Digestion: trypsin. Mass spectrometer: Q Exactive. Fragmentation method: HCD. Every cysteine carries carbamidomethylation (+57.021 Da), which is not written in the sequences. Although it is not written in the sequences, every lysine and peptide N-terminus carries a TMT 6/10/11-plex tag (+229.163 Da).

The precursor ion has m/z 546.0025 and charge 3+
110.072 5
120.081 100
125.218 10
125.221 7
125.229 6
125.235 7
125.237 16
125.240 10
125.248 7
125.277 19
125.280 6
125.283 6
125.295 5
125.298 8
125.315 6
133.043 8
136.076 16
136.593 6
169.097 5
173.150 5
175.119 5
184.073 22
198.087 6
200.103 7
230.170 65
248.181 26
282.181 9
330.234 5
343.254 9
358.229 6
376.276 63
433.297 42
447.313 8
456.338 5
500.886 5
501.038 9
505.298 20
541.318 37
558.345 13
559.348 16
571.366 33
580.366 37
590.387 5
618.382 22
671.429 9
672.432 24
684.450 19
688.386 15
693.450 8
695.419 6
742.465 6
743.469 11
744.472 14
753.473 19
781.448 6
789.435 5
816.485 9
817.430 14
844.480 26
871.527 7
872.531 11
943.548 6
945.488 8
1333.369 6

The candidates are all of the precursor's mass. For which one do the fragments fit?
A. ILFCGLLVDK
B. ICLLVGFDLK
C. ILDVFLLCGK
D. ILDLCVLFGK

Chosen: D (ILDLCVLFGK). The number of matched b and y ions is 3 for A, 2 for B, 5 for C and 10 for D.

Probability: 0.99
Marked peaks:
F immonium	120.081
intact tag	230.170
y1+	376.276
y2+	433.297
y3+	580.366
b3+	571.366
b5+	844.480
b4+	684.450
b1+	343.254
a5+	816.485
C(cam) immonium	133.043
y4+	693.450
b6+	943.548
b2+	456.338